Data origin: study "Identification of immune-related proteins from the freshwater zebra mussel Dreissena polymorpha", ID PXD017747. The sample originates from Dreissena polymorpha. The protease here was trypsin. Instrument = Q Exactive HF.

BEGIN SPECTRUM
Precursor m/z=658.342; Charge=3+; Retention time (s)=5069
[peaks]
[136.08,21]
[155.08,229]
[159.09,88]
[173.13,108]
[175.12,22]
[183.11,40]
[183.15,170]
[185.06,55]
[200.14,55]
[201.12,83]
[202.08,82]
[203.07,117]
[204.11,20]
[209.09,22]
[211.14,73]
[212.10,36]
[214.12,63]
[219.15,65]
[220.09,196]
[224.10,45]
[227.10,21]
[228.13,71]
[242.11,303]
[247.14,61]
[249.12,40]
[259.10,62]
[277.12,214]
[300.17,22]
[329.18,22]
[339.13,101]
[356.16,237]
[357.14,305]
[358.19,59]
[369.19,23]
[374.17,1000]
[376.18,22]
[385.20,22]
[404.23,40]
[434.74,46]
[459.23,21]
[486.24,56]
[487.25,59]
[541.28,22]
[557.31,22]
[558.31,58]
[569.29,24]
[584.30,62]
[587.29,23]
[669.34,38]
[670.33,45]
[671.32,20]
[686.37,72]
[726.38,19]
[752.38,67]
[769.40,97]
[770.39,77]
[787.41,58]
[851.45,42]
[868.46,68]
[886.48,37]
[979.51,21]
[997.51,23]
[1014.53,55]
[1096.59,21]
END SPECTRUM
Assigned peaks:
  220.09 y2
  277.12 y3
  374.17 y4
  487.25 y5
  584.30 y6
  201.12 b2
  558.31 b4
  686.37 b5
  787.41 b6
  886.48 b7
  1014.53 b8
  557.31 b9^2
  202.08 y2-H2O
  203.07 y2-NH3
  259.10 y3-H2O
  356.16 y4-H2O
  357.14 y4-NH3
  183.11 b2-H2O
  369.19 b3-H2O
  541.28 b4-NH3
  669.34 b5-NH3
  769.40 b6-H2O
  770.39 b6-NH3
  385.20 b6-H2O^2
  868.46 b7-H2O
  434.74 b7-H2O^2
  997.51 b8-NH3
  1096.59 b9-NH3
  173.13 a2
  155.08 int(PG)
  183.15 int(PL-CO)
  200.14 int(VQ-CO)
  209.09 int(EP-H2O)
  211.14 int(PL)
  219.15 int(VF-CO)
  224.10 int(PGS-H2O)
  227.10 int(EP)
  228.13 int(VQ)
  242.11 int(PGS)
  247.14 int(VF)
  300.17 int(K[Carbamyl]Q)
  329.18 int(QTV)
  358.19 int(WK[Carbamyl])
  459.23 int(TWK[Carbamyl])
  159.09 Imm-W
Interpretation: VTWK[Carbamyl]QTVQVFEPLPGSN [good, 90%]
Explained intensity: 86% | Backbone bonds with an ion: 12 of 16 | Organism: Dreissena polymorpha | Neutral mass: 1972.004 Da